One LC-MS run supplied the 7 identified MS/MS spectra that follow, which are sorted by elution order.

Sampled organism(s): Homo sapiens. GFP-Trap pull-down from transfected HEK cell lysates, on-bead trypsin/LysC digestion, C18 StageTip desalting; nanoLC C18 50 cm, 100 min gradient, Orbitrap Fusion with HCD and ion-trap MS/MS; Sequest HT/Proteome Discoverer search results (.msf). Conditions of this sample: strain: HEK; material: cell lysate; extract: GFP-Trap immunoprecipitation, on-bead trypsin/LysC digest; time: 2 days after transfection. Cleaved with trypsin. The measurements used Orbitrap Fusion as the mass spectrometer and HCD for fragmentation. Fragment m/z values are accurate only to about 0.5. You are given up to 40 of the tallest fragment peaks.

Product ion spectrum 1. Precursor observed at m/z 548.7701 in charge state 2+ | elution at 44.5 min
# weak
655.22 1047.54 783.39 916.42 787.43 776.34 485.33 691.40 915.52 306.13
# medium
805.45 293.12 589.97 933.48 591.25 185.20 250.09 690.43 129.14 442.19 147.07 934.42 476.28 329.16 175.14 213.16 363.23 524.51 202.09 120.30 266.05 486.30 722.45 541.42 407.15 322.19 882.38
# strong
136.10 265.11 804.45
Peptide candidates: {"YENVDLLCK": "90%"}
Protein: Protein diaphanous homolog 3 (DIAPH3, Q9NSV4) | Species: Homo sapiens
Fragment assignments: {"y1-H2O": 129.14, "y1": 147.07, "y2": 250.09, "a2": 265.11, "b2": 293.12, "y3": 363.23, "b3": 407.15, "y4": 476.28, "y5": 591.25, "y6": 690.43, "y6 isotope": 691.40, "y7-NH3": 787.43, "y7": 804.45, "y7 isotope": 805.45, "y8-H2O": 915.52, "y8-NH3": 916.42, "y8": 933.48, "y8 isotope": 934.42}

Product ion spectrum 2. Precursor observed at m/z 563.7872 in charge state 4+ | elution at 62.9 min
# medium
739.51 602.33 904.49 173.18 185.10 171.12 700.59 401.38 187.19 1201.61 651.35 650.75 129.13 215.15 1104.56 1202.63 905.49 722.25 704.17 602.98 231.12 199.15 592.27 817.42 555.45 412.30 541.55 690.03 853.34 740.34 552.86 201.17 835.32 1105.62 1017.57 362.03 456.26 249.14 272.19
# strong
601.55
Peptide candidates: {"EFCTDSGLVVPSISYELHKK": "90%"}
Protein: Enhancer of mRNA-decapping protein 3 (EDC3, Q96F86) | Species: Homo sapiens
Fragment assignments: {"y1-H2O": 129.13, "a2": 249.14, "b3-H2O": 362.03, "y10+++": 401.38, "y3": 412.30, "y10-H2O++": 592.27, "y10++": 601.55, "y11++": 651.35, "y12++": 700.59, "b7-H2O": 722.25, "y6": 817.42, "b8-H2O": 835.32, "b8": 853.34, "y7": 904.49, "y7 isotope": 905.49, "y8": 1017.57, "y9": 1104.56, "y9 isotope": 1105.62, "y10": 1201.61, "y10 isotope": 1202.63}

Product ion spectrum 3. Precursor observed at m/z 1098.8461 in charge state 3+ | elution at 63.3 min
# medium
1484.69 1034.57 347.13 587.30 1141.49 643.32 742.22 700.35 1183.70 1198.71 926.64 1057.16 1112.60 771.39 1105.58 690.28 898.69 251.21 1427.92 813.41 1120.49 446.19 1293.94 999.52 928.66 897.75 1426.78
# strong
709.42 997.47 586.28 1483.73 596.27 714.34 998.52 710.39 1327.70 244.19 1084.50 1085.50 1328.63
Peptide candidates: {"HLDMVLPEVASSCGPSTSPSNTSPEAGPSSQPK": "90%"}
Protein: Inositol hexakisphosphate kinase 1 (IP6K1, Q92551) | Species: Homo sapiens
Fragment assignments: {"y2": 244.19, "b2": 251.21, "b5": 596.27, "y6": 643.32, "y7": 700.35, "b6": 709.42, "b6 isotope": 710.39, "y8": 771.39, "y19++": 928.66, "y10": 997.47, "b9": 1034.57, "y11": 1084.50, "y11 isotope": 1085.50, "b10": 1105.58, "y27++": 1293.94, "y15": 1483.73, "y15 isotope": 1484.69}

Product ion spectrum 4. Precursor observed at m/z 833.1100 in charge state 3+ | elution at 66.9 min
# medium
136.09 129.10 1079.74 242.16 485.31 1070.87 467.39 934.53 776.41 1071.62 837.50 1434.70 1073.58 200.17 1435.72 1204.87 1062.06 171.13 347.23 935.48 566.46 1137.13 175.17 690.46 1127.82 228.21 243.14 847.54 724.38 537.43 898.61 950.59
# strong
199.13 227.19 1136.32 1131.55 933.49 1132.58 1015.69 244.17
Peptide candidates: {"LIIQSSNGHITTTPTPTQFLCPK": "90%"}
Protein: Transcription factor Jun (JUN, P05412) | Species: Homo sapiens
Fragment assignments: {"y1-H2O": 129.10, "a2": 199.13, "b2": 227.19, "y2": 244.17, "y3": 347.23, "y8++": 467.39, "b5-H2O": 537.43, "y10++": 566.46, "y8": 933.49, "y8 isotope": 934.53, "b9": 950.59, "y19++": 1015.69, "y20++": 1079.74, "b21++": 1127.82, "y10": 1131.55, "y10 isotope": 1132.58, "y21++": 1136.32, "y13": 1434.70, "y13 isotope": 1435.72}

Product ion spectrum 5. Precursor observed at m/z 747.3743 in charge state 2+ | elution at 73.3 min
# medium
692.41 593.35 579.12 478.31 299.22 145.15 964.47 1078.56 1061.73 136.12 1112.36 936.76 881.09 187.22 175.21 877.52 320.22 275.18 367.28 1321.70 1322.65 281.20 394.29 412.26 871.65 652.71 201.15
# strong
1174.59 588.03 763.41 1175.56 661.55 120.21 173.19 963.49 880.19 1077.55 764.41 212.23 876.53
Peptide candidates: {"TAFPNSIAVDLCSR": "90%"}
Protein: HEAT repeat-containing protein 3 (HEATR3, Q7Z4Q2) | Species: Homo sapiens
Fragment assignments: {"imm F": 120.21, "a2": 145.15, "b2": 173.19, "y1": 175.21, "b3": 320.22, "y4": 478.31, "y11++": 588.03, "y5": 593.35, "y12++": 661.55, "y6": 692.41, "y7": 763.41, "y7 isotope": 764.41, "y8": 876.53, "y8 isotope": 877.52, "y9": 963.49, "y9 isotope": 964.47, "y10": 1077.55, "y10 isotope": 1078.56, "y11": 1174.59, "y11 isotope": 1175.56, "y12": 1321.70, "y12 isotope": 1322.65}

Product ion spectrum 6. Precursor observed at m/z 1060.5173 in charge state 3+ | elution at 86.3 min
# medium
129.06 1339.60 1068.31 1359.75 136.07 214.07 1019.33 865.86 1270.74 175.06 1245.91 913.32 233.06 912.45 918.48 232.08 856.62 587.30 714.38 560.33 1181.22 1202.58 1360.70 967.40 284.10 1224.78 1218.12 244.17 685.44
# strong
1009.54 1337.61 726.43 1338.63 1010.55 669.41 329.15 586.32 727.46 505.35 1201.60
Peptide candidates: {"VNEDTMELIRGPDGVCIPCQPGEPGQLVGR": "90%"}
Protein: Long-chain fatty acid transport protein 4 (SLC27A4, Q6P1M0) | Species: Homo sapiens
Fragment assignments: {"y1": 175.06, "b2": 214.07, "y2": 232.08, "y10++": 505.35, "y13++": 669.41, "y7": 726.43, "y7 isotope": 727.46, "b16-H2O++": 856.62, "b16++": 865.86, "y9": 912.45, "y10": 1009.54, "y10 isotope": 1010.55, "y21++": 1068.31, "y23++": 1181.22, "b10": 1201.60, "b10 isotope": 1202.58, "y24++": 1245.91, "y13": 1337.61, "y13 isotope": 1338.63, "b26-H2O++": 1359.75}

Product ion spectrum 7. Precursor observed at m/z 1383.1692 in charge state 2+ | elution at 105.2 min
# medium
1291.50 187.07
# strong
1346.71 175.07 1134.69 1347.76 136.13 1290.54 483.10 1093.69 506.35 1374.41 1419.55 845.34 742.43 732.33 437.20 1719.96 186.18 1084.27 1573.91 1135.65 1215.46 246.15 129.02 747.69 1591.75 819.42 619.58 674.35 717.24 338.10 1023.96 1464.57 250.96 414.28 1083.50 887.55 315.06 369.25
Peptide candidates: {"SYSYVCGISSKDEPDWESLIFLAR": "90%"}
Protein: GMP synthase [glutamine-hydrolyzing] (GMPS, P49915) | Species: Homo sapiens
Fragment assignments: {"imm Y": 136.13, "y1": 175.07, "y2": 246.15, "b2": 250.96, "b3": 338.10, "b4-H2O": 483.10, "y4": 506.35, "y6 or a7": 732.33, "y7": 819.42, "a8": 845.34, "y19++": 1083.50, "y9": 1134.69, "y9 isotope": 1135.65, "b12": 1290.54, "b12 isotope": 1291.50, "y11": 1346.71, "y11 isotope": 1347.76, "p-H2O++": 1374.41, "b13": 1419.55}